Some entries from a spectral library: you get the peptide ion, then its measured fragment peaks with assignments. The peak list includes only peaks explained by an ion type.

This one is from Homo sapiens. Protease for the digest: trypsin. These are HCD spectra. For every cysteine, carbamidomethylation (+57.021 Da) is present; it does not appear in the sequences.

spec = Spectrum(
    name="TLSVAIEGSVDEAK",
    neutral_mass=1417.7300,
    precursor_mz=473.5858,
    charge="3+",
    mz=np.array([129.103, 130.087, 145.061, 147.114, 157.134, 159.114, 185.129, 187.109, 187.145, 197.129, 200.140, 215.104, 215.140, 218.151, 240.136, 243.135, 245.078, 258.146, 284.162, 302.172, 316.116, 329.184, 347.194, 383.231, 444.212, 454.268, 462.222, 561.291, 567.355, 648.324, 687.331, 705.345, 816.378, 834.387, 1018.513]),
    i=np.array([27, 12, 5, 17, 16, 50, 10, 36, 100, 6, 7, 6, 34, 46, 10, 7, 17, 27, 24, 5, 12, 28, 18, 17, 6, 38, 73, 30, 8, 18, 14, 75, 26, 23, 6]),
    ann=["y(1)-H2O", "y(1)-NH3", "int GS", "y(1)", "int AI-CO", "int SV-CO", "int AI", "int SV", "a(2)", "b(2)-H2O", "y(2)-H2O", "int VD", "b(2)", "y(2)", "int SVA-H2O", "int IE", "int DE", "int SVA", "b(3)-H2O", "b(3)", "int DEA", "y(3)-H2O", "y(3)", "b(4)-H2O", "y(4)-H2O", "b(5)-H2O", "y(4)", "y(5)", "b(6)-H2O", "y(6)", "y(7)-H2O", "y(7)", "y(8)-H2O", "y(8)", "y(10)"]
)
Estimated confidence: 0.99